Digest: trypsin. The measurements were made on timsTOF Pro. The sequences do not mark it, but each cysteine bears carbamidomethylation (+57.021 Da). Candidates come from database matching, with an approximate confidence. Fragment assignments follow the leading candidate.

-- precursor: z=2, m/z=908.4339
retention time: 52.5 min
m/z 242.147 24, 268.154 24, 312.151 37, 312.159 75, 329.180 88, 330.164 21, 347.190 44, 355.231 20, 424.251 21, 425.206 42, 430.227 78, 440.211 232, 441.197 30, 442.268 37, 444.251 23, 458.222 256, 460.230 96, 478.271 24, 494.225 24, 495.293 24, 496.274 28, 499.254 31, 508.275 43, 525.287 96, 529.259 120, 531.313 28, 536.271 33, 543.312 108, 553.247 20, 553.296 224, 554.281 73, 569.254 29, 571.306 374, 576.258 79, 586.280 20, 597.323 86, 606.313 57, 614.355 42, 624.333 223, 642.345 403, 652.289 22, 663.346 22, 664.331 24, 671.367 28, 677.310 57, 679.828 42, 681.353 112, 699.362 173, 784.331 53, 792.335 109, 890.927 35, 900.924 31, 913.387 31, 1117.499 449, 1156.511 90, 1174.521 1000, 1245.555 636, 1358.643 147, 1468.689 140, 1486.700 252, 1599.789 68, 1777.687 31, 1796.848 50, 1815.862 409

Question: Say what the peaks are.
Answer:
  1174.52 y11
  1245.56 y12
  1117.50 y10
  1815.86 parent
  642.35 b6
  571.31 b5
  458.22 b4
  1486.70 y14
  440.21 b4-H2O
  553.30 b5-H2O
  624.33 b6-H2O
  699.36 b7
  1358.64 y13
  1468.69 y14-H2O
  681.35 b7-H2O
  792.34 y7
  543.31 a5
  1156.51 y11-H2O
  329.18 int SLQ
  576.26 y5
  430.23 a4
  312.16 b3-H2O
  554.28 b5-NH3
  1599.79 y15
  677.31 y6
  679.83 y13 2+
  442.27 int SLQL
  441.20 b4-NH3
  671.37 a7
  242.15 int LQ
  330.16 b3
  355.23 int LQL

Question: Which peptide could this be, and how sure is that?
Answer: ESLQLAGPIDDTDQEGK
Match confidence: 99%

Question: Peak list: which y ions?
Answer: y5, y6, y7, y10, y11, y12, y13, y14 and y15.